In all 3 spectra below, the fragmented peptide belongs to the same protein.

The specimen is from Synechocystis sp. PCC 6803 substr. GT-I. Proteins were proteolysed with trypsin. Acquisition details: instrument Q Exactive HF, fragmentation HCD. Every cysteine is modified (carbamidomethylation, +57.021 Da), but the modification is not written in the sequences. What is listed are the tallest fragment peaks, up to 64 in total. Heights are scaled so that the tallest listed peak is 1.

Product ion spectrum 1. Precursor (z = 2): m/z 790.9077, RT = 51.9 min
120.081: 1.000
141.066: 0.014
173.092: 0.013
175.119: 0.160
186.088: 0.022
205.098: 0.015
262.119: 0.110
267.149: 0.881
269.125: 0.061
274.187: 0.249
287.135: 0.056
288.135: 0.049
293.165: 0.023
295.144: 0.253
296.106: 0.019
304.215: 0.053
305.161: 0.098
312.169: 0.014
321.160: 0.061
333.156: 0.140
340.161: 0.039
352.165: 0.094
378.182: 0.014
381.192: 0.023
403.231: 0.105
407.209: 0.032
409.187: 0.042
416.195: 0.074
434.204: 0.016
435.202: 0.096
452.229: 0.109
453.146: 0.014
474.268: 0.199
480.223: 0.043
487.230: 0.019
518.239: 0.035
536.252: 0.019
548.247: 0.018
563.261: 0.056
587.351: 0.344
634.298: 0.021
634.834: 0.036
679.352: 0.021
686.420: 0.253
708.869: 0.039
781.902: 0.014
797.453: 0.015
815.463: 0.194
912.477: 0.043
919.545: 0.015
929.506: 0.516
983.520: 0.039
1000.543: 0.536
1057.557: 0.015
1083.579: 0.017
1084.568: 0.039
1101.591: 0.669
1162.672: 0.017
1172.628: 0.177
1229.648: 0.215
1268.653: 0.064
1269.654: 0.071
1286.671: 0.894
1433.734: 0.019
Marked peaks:
120.081,immonium F
173.092,int. AT
175.119,y1
186.088,int. AN
205.098,int. FG
262.119,int. FGG
267.149,a2
269.125,int. TAN-H2O
274.187,y2
287.135,int. TAN
295.144,b2
333.156,int. FGGA
352.165,b3
381.192,a4
403.231,y3
409.187,b4
452.229,a5
474.268,y4
480.223,b5
563.261,b6-H2O
587.351,y5
634.298,b7-H2O
634.834,y13-H2O++
686.420,y6
781.902,precursor-H2O++
797.453,y7-H2O
815.463,y7
912.477,y8-NH3
929.506,y8
983.520,y9-NH3
1000.543,y9
1083.579,y10-H2O
1084.568,y10-NH3
1101.591,y10
1172.628,y11
1229.648,y12
1268.653,y13-H2O
1269.654,y13-NH3
1286.671,y13
1433.734,y14
ID: FFGGATANEVLAEVR [99%]

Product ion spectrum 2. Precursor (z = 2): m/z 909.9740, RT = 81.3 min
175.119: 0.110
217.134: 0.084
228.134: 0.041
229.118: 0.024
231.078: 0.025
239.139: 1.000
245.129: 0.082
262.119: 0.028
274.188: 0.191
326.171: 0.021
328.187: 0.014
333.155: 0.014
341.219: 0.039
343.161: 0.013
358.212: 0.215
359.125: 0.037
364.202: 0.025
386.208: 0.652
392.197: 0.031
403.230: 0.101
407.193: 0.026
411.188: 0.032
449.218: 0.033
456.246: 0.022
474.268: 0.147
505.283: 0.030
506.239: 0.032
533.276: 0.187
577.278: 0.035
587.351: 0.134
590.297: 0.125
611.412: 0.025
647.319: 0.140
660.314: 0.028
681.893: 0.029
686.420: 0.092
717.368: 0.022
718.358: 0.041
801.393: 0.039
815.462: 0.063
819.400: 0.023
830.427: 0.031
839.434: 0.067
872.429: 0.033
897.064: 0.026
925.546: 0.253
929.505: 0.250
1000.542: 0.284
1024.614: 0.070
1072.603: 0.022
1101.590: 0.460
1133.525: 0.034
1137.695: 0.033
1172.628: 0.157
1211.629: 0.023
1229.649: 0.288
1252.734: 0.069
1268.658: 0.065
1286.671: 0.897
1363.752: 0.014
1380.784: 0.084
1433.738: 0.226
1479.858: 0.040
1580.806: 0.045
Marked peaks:
175.119,y1
217.134,int. PF-CO
229.118,int. EV
239.139,b2
245.129,int. PF
262.119,int. FGG
274.188,y2
333.155,int. FGGA
343.161,int. NEV
358.212,a3
386.208,b3
392.197,int. PFF
403.230,y3
449.218,int. PFFG
456.246,int. NEVL
474.268,y4
505.283,a4
506.239,int. PFFGG
533.276,b4
577.278,int. PFFGGA
587.351,y5
590.297,b5
647.319,b6
686.420,y6
717.368,y14++
718.358,b7
801.393,b8-H2O
815.462,y7
819.400,b8
830.427,y16-H2O++
839.434,y16++
872.429,b9-H2O
929.505,y8
1000.542,y9
1101.590,y10
1133.525,b11
1172.628,y11
1211.629,y12-H2O
1229.649,y12
1268.658,y13-H2O
1286.671,y13
1433.738,y14
1580.806,y15
ID: (+27.99)-LPFFGGATANEVLAEVR [90%]

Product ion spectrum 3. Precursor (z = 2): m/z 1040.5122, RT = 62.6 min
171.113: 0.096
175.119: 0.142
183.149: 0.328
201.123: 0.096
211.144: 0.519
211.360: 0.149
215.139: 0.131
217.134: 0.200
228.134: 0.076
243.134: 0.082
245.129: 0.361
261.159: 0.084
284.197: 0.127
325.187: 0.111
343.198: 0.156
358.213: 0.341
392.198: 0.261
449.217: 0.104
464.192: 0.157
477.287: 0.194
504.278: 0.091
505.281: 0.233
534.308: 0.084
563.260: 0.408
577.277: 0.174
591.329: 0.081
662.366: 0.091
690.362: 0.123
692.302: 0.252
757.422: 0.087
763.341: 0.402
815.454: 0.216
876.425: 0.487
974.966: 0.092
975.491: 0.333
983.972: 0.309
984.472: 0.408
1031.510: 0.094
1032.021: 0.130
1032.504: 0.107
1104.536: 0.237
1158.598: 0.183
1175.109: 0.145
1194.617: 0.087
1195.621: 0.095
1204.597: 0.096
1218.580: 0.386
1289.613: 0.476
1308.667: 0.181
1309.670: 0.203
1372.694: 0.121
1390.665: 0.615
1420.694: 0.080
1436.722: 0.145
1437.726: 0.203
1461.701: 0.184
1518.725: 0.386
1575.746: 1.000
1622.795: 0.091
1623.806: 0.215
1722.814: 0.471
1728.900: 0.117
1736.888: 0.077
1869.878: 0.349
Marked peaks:
183.149,a2
211.144,b2
217.134,int. PF-CO
245.129,int. PF
284.197,int. VLA
358.213,b3
392.198,int. PFF
449.217,int. PFFG
464.192,y3
477.287,a4
505.281,b4
563.260,y4
577.277,int. PFFGGA
662.366,a7
690.362,b7
692.302,y5
763.341,y6
876.425,y7
974.966,y18-H2O++
975.491,y8
983.972,y18++
984.472,y18++ 13C
1031.510,precursor-H2O++
1104.536,y9
1204.597,b12
1218.580,y10
1289.613,y11
1390.665,y12
1461.701,y13
1518.725,y14
1575.746,y15
1722.814,y16
1869.878,y17
ID: LPFFGGATANEVLAEVREC [99%]

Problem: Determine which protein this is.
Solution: Ribulose bisphosphate carboxylase small subunit (cbbS, P54206).

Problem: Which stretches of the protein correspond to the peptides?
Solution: LPFFGGATANEVLAEVR (58-74), LPFFGGATANEVLAEVREC (58-76), FFGGATANEVLAEVR (60-74).

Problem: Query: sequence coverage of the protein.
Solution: Sequence coverage is 17% (19 of 113 residues).